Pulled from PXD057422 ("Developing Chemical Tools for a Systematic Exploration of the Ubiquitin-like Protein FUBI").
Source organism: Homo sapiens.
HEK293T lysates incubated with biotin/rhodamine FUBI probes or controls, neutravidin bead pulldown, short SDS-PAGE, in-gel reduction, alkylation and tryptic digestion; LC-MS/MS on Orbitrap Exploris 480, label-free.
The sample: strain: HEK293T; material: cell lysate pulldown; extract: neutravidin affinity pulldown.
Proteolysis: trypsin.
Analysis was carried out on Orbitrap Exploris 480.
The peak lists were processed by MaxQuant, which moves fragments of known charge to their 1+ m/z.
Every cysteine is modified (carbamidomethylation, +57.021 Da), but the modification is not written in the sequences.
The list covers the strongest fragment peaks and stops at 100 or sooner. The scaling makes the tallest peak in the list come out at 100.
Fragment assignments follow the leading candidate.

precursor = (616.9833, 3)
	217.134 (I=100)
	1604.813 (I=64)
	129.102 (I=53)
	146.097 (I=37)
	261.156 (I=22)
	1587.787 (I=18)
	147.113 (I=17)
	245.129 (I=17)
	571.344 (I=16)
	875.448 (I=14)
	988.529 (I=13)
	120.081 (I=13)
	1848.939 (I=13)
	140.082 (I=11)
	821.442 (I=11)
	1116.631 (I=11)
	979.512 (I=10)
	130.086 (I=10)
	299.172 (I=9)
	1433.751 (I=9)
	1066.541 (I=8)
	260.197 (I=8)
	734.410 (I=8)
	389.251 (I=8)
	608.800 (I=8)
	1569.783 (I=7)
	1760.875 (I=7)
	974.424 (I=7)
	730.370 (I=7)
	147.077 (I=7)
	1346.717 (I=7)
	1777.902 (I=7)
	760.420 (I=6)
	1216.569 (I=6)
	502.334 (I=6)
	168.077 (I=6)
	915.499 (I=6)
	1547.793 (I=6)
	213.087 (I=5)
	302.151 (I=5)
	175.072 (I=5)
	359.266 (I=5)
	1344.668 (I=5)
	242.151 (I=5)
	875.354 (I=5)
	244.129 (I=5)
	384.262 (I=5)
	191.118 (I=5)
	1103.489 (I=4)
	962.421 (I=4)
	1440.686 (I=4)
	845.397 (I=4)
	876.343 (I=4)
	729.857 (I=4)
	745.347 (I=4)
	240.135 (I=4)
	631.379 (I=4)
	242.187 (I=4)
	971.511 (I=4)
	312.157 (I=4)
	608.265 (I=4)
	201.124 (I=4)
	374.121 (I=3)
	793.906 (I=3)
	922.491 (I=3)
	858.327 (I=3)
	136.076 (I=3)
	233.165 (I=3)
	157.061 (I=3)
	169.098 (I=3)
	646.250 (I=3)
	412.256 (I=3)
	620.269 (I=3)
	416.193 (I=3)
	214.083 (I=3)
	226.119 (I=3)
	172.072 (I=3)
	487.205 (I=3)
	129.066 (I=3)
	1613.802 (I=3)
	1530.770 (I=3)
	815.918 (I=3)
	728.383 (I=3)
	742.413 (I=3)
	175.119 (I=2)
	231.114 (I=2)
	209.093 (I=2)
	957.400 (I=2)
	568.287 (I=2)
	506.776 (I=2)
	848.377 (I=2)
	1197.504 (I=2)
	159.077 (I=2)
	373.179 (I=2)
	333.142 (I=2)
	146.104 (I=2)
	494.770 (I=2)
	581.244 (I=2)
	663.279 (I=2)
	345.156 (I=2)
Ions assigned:
a2+	217.134
y14+	1604.813
y1-H2O+	129.102
y2+	261.156
y14-NH3+	1587.787
y1+	147.113
b2+	245.129
y7+	875.448
y8+	988.529
imm. F	120.081
prec+	1848.939
y9+	1116.631
y1-NH3+	130.086
y12+	1433.751
y3+	389.251
y11+	1346.717
y6+	760.420
y4+	502.334
y13+	1547.793
b3+	302.151
y2-NH3+	244.129
y5+	631.379
int. KL	242.187
y8-NH3+	971.511
int. DEE	374.121
y14-H2O++	793.906
b4+	416.193
int. GN	172.072
int. LDEE	487.205
y13-NH3+	1530.770
y6-H2O+	742.413
y8++	494.770
Assignment: (+26.02)-AFGNSTEKLDEELKNK
Estimated confidence: probable, 85%
Calculated monoisotopic mass: 1847.9265 Da
Precursor error: +0.8 ppm
Share of listed intensity explained: 56%
Bonds covered: 13 of 15
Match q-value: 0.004
Taxon: Homo sapiens
Precursor neutral mass: 1847.928 Da